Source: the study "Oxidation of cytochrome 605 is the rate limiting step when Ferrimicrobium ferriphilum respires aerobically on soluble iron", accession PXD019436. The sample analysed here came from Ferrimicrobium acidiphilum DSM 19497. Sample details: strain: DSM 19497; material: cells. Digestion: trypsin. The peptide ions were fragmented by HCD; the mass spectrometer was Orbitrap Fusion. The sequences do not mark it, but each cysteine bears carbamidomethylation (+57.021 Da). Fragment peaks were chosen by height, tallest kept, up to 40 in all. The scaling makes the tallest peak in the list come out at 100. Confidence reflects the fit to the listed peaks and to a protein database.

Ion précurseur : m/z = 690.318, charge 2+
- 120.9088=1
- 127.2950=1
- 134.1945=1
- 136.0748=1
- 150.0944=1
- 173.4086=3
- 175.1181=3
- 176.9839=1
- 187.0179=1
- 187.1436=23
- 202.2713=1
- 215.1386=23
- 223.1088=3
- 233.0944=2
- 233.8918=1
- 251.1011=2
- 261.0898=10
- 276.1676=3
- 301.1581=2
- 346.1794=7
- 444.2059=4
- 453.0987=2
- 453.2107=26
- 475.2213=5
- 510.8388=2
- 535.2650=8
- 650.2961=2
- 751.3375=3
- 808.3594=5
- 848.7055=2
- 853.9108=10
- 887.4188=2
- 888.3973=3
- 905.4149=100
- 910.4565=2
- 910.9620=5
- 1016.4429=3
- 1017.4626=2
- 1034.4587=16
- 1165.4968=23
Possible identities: {"TLMEPGTDQMTR": 0.99}
Matched intensity: 84%; Order not shown by the fragments: T1-L2, Q9-M10
Explained peaks:
- 120.9088=1 ?
- 127.2950=1 ?
- 134.1945=1 ?
- 136.0748=1 ?
- 150.0944=1 ?
- 173.4086=3 ?
- 175.1181=3 y1
- 176.9839=1 ?
- 187.0179=1 ?
- 187.1436=23 a2
- 202.2713=1 ?
- 215.1386=23 b2
- 223.1088=3 ?
- 233.0944=2 int. MT
- 233.8918=1 ?
- 251.1011=2 ?
- 261.0898=10 int. ME
- 276.1676=3 y2
- 301.1581=2 ?
- 346.1794=7 b3
- 444.2059=4 y8-H2O 2+
- 453.0987=2 ?
- 453.2107=26 y8 2+
- 475.2213=5 b4
- 510.8388=2 ?
- 535.2650=8 y4
- 650.2961=2 y5
- 751.3375=3 y6
- 808.3594=5 y7
- 848.7055=2 ?
- 853.9108=10 ?
- 887.4188=2 ?
- 888.3973=3 ?
- 905.4149=100 y8
- 910.4565=2 ?
- 910.9620=5 ?
- 1016.4429=3 y9-H2O
- 1017.4626=2 ?
- 1034.4587=16 y9
- 1165.4968=23 y10